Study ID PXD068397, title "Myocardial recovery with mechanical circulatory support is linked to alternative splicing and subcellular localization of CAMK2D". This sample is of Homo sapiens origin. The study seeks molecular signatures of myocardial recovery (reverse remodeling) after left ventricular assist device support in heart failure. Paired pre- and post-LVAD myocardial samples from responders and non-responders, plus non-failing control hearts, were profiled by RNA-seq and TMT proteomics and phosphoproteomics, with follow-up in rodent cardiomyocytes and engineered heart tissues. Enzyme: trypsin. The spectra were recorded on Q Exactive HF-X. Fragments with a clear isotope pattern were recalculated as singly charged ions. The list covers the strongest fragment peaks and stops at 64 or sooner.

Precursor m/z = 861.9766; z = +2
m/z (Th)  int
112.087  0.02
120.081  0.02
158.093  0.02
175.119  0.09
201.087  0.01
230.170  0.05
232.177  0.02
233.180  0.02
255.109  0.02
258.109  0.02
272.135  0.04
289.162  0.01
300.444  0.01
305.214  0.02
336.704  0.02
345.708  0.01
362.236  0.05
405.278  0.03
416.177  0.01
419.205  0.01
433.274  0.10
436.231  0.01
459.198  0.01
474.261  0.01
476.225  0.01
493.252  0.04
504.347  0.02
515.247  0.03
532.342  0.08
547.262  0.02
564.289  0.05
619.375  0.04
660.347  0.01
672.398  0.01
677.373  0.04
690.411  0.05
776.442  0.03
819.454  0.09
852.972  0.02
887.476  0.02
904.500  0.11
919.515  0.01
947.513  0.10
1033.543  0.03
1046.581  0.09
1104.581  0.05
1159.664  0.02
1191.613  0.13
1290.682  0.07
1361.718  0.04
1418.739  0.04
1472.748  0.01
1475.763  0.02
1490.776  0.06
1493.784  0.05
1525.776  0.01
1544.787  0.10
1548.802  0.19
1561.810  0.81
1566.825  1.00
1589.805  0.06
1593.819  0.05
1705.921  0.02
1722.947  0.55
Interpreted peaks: y1 at 175.119; y2 at 289.162; y3 at 436.231; y4 at 493.252; y5 at 564.289; y6 at 677.373; y7 at 776.442; y8 at 904.500; y9 at 1033.543; y10 at 1104.581; y11 at 1191.613; y12 at 1290.682; y13 at 1361.718; b1 at 362.236; b2 at 433.274; b3 at 532.342; b4 at 619.375; b5 at 690.411; b6 at 819.454; b7 at 947.513; b8 at 1046.581; b9 at 1159.664; y1-17 at 158.093; y2-17 at 272.135; y3-17 at 419.205; y4-17 at 476.225; y5-17 at 547.262; y6-17 at 660.347; y8-17 at 887.476; b5-18 at 672.398; a2 at 405.278; a3 at 504.347; a7 at 919.515; precursor-18^2 at 852.972; precursor at 1722.947; internal-SAEQ at 416.177; imm(R-17) at 112.087; imm(F) at 120.081; intact tag at 305.214
Peptide candidates:
1. (+304.21)-GAVSAEQVIAGFNR, near certain, 99%
Modified residues: a TMTpro tag on the N-terminus
Chemical formula: C69[13C]7H124N20[15N]2O23
Mass error: +0.1 ppm
Cleavages seen: 13 of 13
Taxon: Homo sapiens
Residues whose order the peaks leave open: none